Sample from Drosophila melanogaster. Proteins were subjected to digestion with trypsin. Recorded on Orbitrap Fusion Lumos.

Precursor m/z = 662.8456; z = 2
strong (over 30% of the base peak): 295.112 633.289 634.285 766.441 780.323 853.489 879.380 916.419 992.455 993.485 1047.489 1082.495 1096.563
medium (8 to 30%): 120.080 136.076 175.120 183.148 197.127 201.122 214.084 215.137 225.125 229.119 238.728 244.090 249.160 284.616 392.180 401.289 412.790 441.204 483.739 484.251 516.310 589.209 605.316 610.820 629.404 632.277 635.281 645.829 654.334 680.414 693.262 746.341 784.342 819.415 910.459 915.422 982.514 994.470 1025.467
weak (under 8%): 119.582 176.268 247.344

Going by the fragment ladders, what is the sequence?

At charge 2+, a precursor m/z of 662.8456 gives a neutral mass of 1323.677 Da.

Starting from water plus a proton (19.018), the y series reads from the C-terminus:
y1 175.120: +156.102 = R
y3 401.289: +226.169 = possibly L/I + L/I
y4 516.310: +115.021 = D
y5 629.404: +113.094 = L/I
y7 853.489: +224.085 = a gap consistent with H + S
y8 982.514: +129.025 = E
y9 1096.563: +114.049 = N
Delta mass, final y ion to intact peptide (MH+): 228.12 = a gap consistent with D + L/I, or E + V

These singly charged ions give only part of the sequence: <228.12>NE<224.085>LD<226.169>R. Each L may be isoleucine.

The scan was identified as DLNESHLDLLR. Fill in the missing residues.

228.12 Da is DL, whose residues add up to 228.111.
224.085 Da is SH, whose residues add up to 224.091.
226.169 Da is LL, whose residues add up to 226.168.
The peptide's calculated mass is 1323.678 Da.

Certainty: firm
Fragment annotation: y1 (175.120) | a2 (201.122) | b2 (229.119) | y3 (401.289) | y4 (516.310) | y5 (629.404) | prec-17^2 (654.334) | y7 (853.489) | y8 (982.514) | y9 (1096.563)